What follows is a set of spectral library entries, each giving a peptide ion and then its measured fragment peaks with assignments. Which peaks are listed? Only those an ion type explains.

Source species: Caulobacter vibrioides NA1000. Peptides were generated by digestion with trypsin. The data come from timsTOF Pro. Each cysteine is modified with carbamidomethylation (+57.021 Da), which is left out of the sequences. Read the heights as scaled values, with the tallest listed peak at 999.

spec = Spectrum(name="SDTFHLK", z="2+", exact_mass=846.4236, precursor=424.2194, peaks={
    286.103: (47, "b3-H2O"),
    364.152: (54, "int. DTF"),
    379.247: (70, "y3-H2O"),
    386.181: (486, "int. TFH"),
    397.254: (414, "y3"),
    398.218: (297, "int. FHL"),
    499.265: (269, "int. TFHL"),
    544.323: (430, "y4"),
    560.249: (92, "a5"),
    570.225: (192, "b5-H2O"),
    588.242: (117, "b5"),
    627.365: (68, "y5-H2O"),
    645.371: (999, "y5"),
    701.335: (43, "b6"),
    760.393: (324, "y6")
})
Probability correct: 99%

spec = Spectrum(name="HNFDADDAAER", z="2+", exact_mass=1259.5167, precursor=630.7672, peaks={
    252.109: (30, "b2"),
    446.238: (47, "y4"),
    561.259: (34, "y5"),
    621.759: (30, "precursor-H2O^2"),
    622.252: (129, "precursor-NH3^2"),
    676.280: (20, "y6"),
    700.270: (20, "b6"),
    862.354: (14, "y8"),
    991.403: (25, "y9-H2O"),
    1009.439: (24, "y9"),
    1123.463: (41, "y10"),
    1260.523: (999, "precursor")
})
Probability correct: 99%

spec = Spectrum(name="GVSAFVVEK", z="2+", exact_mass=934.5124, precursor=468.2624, peaks={
    258.148: (161, "y2-H2O"),
    276.156: (55, "y2"),
    306.143: (197, "int. SAF"),
    357.216: (28, "y3-H2O"),
    375.224: (335, "y3"),
    381.210: (35, "y7-H2O^2"),
    405.213: (279, "int. VSAF"),
    444.220: (52, "b5-H2O"),
    459.260: (26, "precursor-H2O^2"),
    459.745: (46, "precursor-NH3^2"),
    474.294: (261, "y4"),
    543.290: (57, "b6-H2O"),
    561.306: (24, "b6"),
    621.358: (514, "y5"),
    692.397: (325, "y6"),
    761.432: (25, "y7-H2O"),
    779.428: (999, "y7")
})
Probability correct: 99%

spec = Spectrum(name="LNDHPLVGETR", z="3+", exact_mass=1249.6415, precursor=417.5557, peaks={
    235.120: (31, "int. HP"),
    276.167: (102, "y2"),
    367.134: (305, "int. NDH"),
    388.183: (38, "y3-NH3"),
    405.211: (26, "y3"),
    445.747: (40, "y8-H2O^2"),
    462.228: (449, "y4"),
    530.261: (38, "b10-NH3^2"),
    544.278: (24, "y5-NH3"),
    561.297: (349, "y5"),
    577.271: (76, "b5"),
    674.387: (167, "y6"),
    690.358: (70, "b6"),
    754.405: (96, "y7-NH3"),
    771.434: (999, "y7"),
    908.504: (31, "y8")
})
Probability correct: 99%